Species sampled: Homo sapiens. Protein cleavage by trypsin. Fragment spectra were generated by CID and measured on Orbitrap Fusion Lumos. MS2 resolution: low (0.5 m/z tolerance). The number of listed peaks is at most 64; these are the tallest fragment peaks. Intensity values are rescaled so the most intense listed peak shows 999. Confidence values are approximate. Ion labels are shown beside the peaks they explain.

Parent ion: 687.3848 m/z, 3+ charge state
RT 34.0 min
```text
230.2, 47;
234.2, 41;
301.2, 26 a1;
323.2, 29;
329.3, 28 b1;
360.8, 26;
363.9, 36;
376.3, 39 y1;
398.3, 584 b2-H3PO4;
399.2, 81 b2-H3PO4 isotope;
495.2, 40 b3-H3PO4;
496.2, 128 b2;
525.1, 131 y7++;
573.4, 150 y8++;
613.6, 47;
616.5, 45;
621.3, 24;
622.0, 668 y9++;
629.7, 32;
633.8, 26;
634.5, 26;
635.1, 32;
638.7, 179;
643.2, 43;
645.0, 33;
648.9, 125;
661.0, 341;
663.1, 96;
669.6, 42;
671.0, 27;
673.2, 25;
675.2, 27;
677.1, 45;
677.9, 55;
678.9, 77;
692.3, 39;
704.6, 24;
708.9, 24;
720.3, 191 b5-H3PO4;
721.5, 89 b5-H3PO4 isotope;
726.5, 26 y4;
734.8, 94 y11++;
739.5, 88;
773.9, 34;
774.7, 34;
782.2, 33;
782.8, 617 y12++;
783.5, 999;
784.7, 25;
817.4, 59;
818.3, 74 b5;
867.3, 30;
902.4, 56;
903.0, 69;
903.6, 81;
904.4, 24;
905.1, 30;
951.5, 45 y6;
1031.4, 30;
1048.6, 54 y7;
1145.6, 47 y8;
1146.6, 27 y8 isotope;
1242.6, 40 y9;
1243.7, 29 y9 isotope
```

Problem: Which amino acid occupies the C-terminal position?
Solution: K, lysine.

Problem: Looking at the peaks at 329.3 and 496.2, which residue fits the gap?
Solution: They sit 166.9 apart, and that matches serine (S) with phosphorylation (residue mass 167.0).

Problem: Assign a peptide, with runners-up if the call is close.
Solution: (tmt)-VS(ph)PPQPPPPQPPRK(tmt), very high

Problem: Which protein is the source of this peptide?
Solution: Isoform 5 of Splicing factor 1 (SF1, Q15637-5), residues 111 to 124.

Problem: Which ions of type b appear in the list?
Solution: b1, b2 and b5.